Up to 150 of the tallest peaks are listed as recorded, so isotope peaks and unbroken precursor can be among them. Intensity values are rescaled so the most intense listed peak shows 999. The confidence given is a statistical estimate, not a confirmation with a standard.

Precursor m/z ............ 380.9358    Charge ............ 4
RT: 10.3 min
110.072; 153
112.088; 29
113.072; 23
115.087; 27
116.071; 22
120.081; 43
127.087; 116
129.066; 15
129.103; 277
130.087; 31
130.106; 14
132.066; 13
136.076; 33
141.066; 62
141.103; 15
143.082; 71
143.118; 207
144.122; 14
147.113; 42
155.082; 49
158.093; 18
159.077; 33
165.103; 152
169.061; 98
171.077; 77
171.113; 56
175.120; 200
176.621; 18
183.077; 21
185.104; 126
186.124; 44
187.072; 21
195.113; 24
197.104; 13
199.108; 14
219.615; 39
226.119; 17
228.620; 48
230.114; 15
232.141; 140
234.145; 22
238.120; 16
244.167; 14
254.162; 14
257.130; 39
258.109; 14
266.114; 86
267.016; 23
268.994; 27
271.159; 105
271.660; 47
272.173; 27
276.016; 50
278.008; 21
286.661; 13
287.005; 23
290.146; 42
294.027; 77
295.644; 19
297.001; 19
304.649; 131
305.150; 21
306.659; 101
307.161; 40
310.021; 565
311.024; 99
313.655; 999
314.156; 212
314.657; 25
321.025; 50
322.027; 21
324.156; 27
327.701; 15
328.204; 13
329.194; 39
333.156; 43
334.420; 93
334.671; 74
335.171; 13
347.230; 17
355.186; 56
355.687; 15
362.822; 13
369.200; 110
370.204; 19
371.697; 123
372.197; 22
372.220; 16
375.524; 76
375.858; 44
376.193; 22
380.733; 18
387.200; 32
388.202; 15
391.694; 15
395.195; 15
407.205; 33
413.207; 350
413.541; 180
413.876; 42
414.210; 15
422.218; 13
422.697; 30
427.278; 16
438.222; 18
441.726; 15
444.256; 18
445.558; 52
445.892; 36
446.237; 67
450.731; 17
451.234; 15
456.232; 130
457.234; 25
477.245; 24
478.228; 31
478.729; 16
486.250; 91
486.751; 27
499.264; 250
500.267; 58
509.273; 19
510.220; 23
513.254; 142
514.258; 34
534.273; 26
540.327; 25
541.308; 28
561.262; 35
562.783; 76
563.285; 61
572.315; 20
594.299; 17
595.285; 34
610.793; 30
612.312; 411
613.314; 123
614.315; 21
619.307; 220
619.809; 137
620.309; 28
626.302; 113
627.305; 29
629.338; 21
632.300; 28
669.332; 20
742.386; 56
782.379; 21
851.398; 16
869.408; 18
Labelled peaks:
ion	m/z
y1 +R	175.120
y2 +G	232.141
y3 +H	369.200
y3++	185.104
y4 +S	456.232
y4++	228.620
y5 +G	513.254
y5++	257.130
y6 +P[Oxidation]	626.302
y6++	313.655
y10++	534.273
y11++ +G	562.783
y11+++	375.524
y12++ +P[Oxidation]	619.307
y12+++	413.207
y13+++ +P	445.558
y13++++	334.420
b2 +EG	187.072
y1-NH3	158.093
y4-H2O	438.222
y4-H2O++	219.615
y6-H2O++	304.649
y12-NH3++	610.793
b2-H2O	169.061
b3-H2O	266.114
a2	159.077
int. GP-CO	127.087
int. P[Oxidation]G-CO	143.082
int. GL-CO	143.118
int. GP	155.082
int. P[Oxidation]G	171.077
int. GL	171.113
int. P[Oxidation]GS	258.109
int. P[Oxidation]GLRGD	612.312
imm(H)	110.072
imm(R-NH3)	112.088
int. GL-CO iso1	144.122
y6-H2O++ iso1	305.150
y6++ iso1	314.156
y6++ iso2	314.657
y13++++ iso1	334.671
y3 iso1	370.204
y11+++ iso1	375.858
y11+++ iso2	376.193
y12+++ iso1	413.541
y12+++ iso2	413.876
y12+++ iso3	414.210
y13+++ iso1	445.892
y4 iso1	457.234
y5 iso1	514.258
y11++ iso1	563.285
int. P[Oxidation]GLRGD iso1	613.314
int. P[Oxidation]GLRGD iso2	614.315
y12++ iso1	619.809
y12++ iso2	620.309
y6 iso1	627.305
Assignment: EGPP[Oxidation]GLRGDP[Oxidation]GSHGR [highly likely]
Mods: oxidation on P4 and oxidation on P10
Chemical formula: C61H97N23O23
Cleavages seen: 10 of 14
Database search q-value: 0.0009
From protein: Collagen alpha-2(V) chain (COL5A2, P05997)
Location: 938-952
Organism: Homo sapiens
Order not shown by the fragments: E1-G2, L6-D9

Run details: Taxon: Homo sapiens. Recorded for this sample: material: skin; fraction: lower gel band. For digestion, trypsin was used. Instrument: Orbitrap Eclipse, HCD.